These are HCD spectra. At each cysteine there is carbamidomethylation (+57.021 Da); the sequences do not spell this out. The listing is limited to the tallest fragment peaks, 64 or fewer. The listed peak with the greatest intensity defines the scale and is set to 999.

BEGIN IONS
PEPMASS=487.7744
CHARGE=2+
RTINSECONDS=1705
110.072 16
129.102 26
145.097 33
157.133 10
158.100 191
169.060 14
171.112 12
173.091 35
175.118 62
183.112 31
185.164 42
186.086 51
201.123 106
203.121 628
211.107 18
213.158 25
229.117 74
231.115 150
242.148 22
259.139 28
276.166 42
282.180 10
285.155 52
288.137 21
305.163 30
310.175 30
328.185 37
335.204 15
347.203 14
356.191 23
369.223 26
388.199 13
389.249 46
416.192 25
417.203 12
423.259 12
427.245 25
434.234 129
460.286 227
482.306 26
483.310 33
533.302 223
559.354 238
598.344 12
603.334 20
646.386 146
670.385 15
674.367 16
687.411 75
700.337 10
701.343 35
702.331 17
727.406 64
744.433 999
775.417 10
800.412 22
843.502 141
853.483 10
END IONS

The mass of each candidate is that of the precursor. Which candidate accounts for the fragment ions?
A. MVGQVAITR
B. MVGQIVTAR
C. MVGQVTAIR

MVGQVAITR, option A.

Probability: 99%
What each peak is: 744.43 -> y(7) | 203.12 -> a(2) | 559.35 -> y(5) | 460.29 -> y(4) | 231.12 -> b(2) | 843.50 -> y(8) | 687.41 -> y(6) | 727.41 -> y(7)-NH3 | 175.12 -> y(1) | 285.16 -> int VGQ | 186.09 -> int GQ | 389.25 -> y(3) | 276.17 -> y(2) | 259.14 -> y(2)-NH3 | 416.19 -> b(4) | 356.19 -> int GQVA | 288.14 -> b(3) | 670.39 -> y(6)-NH3 | 335.20 -> y(6)-H2O++ | 388.20 -> a(4) | 171.11 -> int VA